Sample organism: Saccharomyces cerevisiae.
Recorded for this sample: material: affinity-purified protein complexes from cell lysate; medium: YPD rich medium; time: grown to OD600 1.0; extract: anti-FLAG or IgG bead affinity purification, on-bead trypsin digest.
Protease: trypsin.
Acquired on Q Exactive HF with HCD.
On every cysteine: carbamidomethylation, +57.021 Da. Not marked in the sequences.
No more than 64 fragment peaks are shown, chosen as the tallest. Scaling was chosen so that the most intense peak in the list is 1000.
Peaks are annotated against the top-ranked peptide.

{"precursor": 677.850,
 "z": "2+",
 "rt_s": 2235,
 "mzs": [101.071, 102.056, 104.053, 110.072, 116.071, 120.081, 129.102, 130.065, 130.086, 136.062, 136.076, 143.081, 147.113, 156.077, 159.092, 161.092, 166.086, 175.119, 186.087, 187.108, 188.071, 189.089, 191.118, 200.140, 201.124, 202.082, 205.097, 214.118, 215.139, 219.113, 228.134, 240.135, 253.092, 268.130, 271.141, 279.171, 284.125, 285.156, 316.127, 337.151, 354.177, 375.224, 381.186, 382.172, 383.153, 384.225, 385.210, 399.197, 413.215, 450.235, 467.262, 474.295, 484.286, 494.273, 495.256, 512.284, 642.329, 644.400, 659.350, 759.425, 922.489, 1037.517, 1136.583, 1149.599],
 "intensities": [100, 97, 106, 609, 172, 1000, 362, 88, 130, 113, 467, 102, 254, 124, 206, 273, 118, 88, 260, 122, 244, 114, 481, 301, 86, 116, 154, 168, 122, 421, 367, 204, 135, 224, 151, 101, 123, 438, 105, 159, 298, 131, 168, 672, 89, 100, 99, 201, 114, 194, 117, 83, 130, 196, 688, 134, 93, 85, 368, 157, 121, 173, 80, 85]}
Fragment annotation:
- 102.056: E immonium
- 120.081: F immonium
- 129.102: y1-H2O
- 130.086: y1-NH3
- 136.076: Y immonium
- 147.113: y1
- 191.118: a2
- 219.113: b2
- 375.224: y3
- 385.210: internal N(+0.98)GIV
- 474.295: y4
- 642.329: y11²⁺
- 644.400: y6
- 759.425: y7
- 922.489: y8
- 1037.517: y9
- 1136.583: y10
Leading candidate: AFVDYN(+0.98)GIVVEK [almost certain, 99%]
Elemental formula: C63H95N13O20
Share of listed intensity explained: 31%
Cleavages seen: 9 of 11
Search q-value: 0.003
Protein's organism: Saccharomyces cerevisiae
Precursor neutral mass: 1353.685 Da
Stretches of unproven order: G7-I8, V10-E11